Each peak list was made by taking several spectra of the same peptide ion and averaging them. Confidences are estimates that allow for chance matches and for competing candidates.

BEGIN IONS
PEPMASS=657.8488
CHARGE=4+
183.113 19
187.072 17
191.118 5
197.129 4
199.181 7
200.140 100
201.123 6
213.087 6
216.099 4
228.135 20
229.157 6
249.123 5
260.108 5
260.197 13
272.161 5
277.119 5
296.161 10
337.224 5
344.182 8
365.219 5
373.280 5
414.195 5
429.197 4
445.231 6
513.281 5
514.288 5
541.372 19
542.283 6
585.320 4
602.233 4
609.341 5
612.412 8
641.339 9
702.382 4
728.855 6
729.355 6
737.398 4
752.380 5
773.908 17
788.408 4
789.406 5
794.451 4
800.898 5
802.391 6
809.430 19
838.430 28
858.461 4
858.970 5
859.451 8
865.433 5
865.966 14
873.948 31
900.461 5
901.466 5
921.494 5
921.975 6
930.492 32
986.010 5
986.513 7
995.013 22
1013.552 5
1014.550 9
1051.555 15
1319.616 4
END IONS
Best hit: NIGEILELAGC(gsh)DRLTIAPALLK (firm)
PTMs: glutathionylation on C11
Elemental formula: C113H194N30O37S2
Backbone bonds with an ion: 11 of 21
Protein: Transaldolase B (talB, P0A870)
Protein's organism: Escherichia coli
Residues whose order the peaks leave open: N1-I2, G3-E4, G10-I16, P18-A19, L21-K22
Fragment matches:
ion	m/z
int GE	187.072
a2	200.140
b2	228.135
y2	260.197
y3	373.280
b4	414.195
y5	541.372
y6	612.412
b7-NH3	752.380
y13^2	838.430
y14^2	873.948
y15-H2O^2	921.494
y15-NH3^2	921.975
y15^2	930.492
y16-H2O^2	986.010
y16-H2O^2 isotope	986.513
y16^2	995.013
y17^2	1051.555

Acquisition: The biological source of the sample is Escherichia coli. Acquired with HCD fragmentation.